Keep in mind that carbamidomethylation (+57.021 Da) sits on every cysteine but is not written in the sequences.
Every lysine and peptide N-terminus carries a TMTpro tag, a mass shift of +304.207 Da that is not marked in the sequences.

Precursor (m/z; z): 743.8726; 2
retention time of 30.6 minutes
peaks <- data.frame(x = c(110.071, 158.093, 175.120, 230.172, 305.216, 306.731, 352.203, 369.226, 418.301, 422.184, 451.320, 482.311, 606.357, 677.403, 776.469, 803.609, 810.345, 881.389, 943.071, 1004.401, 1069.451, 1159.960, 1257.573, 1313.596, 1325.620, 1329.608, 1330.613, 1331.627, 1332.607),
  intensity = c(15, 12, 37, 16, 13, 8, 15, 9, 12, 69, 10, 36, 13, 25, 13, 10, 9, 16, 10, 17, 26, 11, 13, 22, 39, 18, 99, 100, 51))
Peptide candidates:
* LGMAVSSDSCR (prob. 99%)
Mods: only the fixed ones | Formula: C53[13C]7H104N16[15N]2O21S2 | Monoisotopic mass: 1485.7240 Da | Bonds covered: 6 of 10 | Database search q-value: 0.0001 | Protein match: COMM domain-containing protein 6 (Commd6, Q3V4B5)
Marked peaks: 422.184 -> y3 | 175.120 -> y1 | 1069.451 -> y10 | 677.403 -> b4 | 881.389 -> y8 | 305.216 -> tag ion | 606.357 -> b3 | 776.469 -> b5 | 418.301 -> b1 | 158.093 -> y1-NH3 | 810.345 -> y7

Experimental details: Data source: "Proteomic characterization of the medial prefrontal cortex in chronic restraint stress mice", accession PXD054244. This sample is of Mus musculus origin. Experimental condition: material: medial prefrontal cortex. The peptides result from digestion with trypsin. Acquisition was done on Orbitrap Fusion Lumos.